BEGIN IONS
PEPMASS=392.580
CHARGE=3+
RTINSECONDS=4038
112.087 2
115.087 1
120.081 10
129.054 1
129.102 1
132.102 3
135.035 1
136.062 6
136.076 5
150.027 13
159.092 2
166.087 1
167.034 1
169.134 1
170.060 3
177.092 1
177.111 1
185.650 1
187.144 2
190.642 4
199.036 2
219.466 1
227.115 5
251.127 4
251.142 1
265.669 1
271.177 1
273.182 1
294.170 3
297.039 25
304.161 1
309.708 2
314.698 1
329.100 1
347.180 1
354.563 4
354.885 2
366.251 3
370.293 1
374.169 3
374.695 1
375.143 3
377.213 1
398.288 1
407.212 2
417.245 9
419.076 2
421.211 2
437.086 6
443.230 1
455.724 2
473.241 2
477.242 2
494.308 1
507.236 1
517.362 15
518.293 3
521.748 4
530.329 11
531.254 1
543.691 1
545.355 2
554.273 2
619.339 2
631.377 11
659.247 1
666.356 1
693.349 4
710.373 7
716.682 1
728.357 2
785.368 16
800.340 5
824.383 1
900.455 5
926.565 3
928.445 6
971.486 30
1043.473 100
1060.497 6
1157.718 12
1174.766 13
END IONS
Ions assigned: y1 at 132.102; y3 at 417.245; y4 at 530.329; y4++ at 265.669; y5 at 631.377; b3 at 398.288; b4 at 545.355; b4++ at 273.182; y2-NH3 at 271.177; b3-H2O++ at 190.642; b5-H2O++ at 314.698; a3 at 370.293; a4 at 517.362; immonium R-NH3 at 112.087; immonium F at 120.081
Match: RKLFTIERL
Estimated confidence: 0.90
Close rivals: none in contention
Theoretical neutral mass: 1174.7186 Da
Share of listed intensity explained: 17%
Bonds covered: 5 of 8
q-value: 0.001
Observed mass: 1174.718 Da
Order not fixed by the main ion series: R1-L3, E7-R8

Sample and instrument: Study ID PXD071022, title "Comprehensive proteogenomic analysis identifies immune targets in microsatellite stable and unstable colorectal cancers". Organism: Homo sapiens. Experimental condition: material: primary tumor tissue (colon); clinical group: colorectal adenocarcinoma; extract: HLA class I peptides (W6/32 immunoprecipitation). No protease step here; the peptides were measured undigested. What were the spectra measured on? Orbitrap Ascend.